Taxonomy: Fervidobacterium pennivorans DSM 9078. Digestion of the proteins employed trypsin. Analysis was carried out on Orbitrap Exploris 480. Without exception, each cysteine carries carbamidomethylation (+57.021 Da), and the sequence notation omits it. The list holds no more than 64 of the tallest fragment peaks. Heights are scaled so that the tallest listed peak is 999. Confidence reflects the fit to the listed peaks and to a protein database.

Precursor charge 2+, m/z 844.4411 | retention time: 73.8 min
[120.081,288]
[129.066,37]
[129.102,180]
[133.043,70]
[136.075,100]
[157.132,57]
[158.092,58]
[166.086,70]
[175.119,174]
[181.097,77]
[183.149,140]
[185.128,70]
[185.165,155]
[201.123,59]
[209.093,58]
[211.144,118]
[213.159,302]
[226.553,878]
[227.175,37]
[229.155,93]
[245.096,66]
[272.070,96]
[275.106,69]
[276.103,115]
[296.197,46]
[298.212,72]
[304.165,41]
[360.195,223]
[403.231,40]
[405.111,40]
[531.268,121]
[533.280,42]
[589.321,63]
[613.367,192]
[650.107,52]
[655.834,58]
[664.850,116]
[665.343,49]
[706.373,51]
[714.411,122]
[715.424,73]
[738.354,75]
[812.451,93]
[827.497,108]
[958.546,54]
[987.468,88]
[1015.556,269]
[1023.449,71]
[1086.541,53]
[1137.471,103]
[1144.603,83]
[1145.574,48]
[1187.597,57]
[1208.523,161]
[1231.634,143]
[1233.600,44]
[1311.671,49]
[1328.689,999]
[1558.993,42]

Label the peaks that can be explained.
y1 +R at 175.12, y2 +E at 304.17, y3 +V at 403.23, y5 +PI at 613.37, y6 +T at 714.41, y7 +L at 827.50, y8 +M at 958.55, y9 +G at 1015.56, y10 +E at 1144.60, y11 +S at 1231.63, y12 +P at 1328.69, y12++ at 664.85, y13++ +M[+15.9949] at 738.35, b2 +IV at 213.16, b3 +M[+15.9949] at 360.20, y1-NH3 at 158.09, y12-NH3 at 1311.67, y12-H2O++ at 655.83, b3-CH4SO at 296.20, a2 at 185.17, int. PI-CO at 183.15, int. PI at 211.14, int. M[+15.9949]P at 245.10

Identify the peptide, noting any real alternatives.
  IVM[+15.9949]PSEGMLTPIVER | 99%

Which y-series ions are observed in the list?
y1, y2, y3, y5, y6, y7, y8, y9, y10, y11, y12 and y13.

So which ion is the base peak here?
m/z 1328.689 is identified as y12, representing the last 12 residues (PSEGMLTPIVER), charge 1+.

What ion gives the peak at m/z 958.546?
m/z 958.546: y8, the last 8 residues (MLTPIVER), charge 1+.